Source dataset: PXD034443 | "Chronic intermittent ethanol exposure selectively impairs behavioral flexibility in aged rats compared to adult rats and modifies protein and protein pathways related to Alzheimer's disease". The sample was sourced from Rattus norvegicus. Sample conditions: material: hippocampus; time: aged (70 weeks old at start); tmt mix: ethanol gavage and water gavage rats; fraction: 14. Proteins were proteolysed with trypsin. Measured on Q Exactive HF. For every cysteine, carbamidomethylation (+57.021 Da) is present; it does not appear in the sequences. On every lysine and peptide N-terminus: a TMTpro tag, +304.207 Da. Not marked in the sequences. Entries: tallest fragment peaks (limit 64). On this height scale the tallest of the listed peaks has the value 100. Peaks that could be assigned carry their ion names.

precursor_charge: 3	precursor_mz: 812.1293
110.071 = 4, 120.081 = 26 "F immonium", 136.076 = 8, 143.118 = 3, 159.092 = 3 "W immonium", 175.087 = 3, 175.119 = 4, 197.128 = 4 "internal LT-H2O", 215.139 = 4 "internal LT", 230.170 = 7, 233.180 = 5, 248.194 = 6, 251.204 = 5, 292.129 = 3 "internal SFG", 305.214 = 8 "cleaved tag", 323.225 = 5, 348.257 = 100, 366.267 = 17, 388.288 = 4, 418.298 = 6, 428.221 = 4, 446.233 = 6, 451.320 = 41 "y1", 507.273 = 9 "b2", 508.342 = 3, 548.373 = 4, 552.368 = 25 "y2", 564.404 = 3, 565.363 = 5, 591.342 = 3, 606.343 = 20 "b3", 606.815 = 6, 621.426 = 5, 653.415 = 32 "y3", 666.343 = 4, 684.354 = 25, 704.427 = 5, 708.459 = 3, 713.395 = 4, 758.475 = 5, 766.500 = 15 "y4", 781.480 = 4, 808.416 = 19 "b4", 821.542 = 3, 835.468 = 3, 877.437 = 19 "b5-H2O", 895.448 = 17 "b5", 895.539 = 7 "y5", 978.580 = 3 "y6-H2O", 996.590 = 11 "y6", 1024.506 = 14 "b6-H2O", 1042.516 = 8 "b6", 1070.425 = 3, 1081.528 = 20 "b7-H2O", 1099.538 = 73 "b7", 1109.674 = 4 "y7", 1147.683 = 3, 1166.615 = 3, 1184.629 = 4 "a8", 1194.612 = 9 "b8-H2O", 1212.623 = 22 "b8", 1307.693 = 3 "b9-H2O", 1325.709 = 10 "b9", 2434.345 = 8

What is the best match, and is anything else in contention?
SDVW[Oxidation]SFGILLTELTTK
Confidence: fairly high

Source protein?
Proto-oncogene tyrosine-protein kinase Src (Src, Q9WUD9), residues 446 to 461.

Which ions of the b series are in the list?
b2, b3, b4, b5, b6, b7, b8 and b9.